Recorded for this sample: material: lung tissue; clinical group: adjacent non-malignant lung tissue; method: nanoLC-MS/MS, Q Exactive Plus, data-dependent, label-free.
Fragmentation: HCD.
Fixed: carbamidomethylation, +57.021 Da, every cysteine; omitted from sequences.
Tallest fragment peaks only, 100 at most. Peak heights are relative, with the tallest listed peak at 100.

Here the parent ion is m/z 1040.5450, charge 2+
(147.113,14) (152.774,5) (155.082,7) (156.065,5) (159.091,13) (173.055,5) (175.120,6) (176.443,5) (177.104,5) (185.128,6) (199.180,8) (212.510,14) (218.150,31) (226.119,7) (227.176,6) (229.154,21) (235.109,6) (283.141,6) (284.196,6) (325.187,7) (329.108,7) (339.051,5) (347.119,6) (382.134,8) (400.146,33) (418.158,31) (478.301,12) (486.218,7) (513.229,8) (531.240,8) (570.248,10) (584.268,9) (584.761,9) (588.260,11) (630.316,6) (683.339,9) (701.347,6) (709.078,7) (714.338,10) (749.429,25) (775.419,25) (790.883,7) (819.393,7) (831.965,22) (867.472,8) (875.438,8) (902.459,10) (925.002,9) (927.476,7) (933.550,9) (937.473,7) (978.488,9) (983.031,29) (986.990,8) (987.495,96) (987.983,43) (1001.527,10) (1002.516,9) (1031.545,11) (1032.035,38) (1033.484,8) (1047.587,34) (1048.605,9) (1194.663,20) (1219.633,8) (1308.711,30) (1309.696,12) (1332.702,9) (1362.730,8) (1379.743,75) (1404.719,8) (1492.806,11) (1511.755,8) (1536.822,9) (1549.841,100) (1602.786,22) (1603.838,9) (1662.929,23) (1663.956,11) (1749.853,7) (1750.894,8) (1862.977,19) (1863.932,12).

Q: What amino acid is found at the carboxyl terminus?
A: Lysine [K].

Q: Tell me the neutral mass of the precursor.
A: 2079.075 Da, i.e. (m/z − 1.00728) × 2.

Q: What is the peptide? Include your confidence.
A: DGSSALGLANFNAIRDFIAK (0.99)

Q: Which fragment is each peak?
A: y1 147.113, y2 218.150, y4 478.301, y6 749.429, y8 933.550, y9 1047.587, y10 1194.663, y11 1308.711, y12 1379.743, y14 1549.841, y14(2+) 775.419, y15 1662.929, y15(2+) 831.965, y19(2+) 983.031, b2 173.055, b4 347.119, b5 418.158, b6 531.240, b7 588.260, b8 701.347, b11 1033.484, b16 1602.786, b17 1749.853, b17(2+) 875.438, y12-17 1362.730, b4-18 329.108, b5-18 400.146, b6-18 513.229, b7-18 570.248, b8-18 683.339, p-18(2+) 1031.545, p-17(2+) 1032.035, int(AL) 185.128, int(LGL) 284.196

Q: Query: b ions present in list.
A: b2, b4, b5, b6, b7, b8, b11, b16 and b17.

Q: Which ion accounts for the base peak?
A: The ion y14 gives the peak at m/z 1549.841; it corresponds to the last 14 residues (GLANFNAIRDFIAK), charge 1+.

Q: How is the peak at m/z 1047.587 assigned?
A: m/z 1047.587: y9, the last 9 residues (NAIRDFIAK), charge 1+.

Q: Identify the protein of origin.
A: Collagen alpha-3(VI) chain (COL6A3, P12111), residues 451 to 470.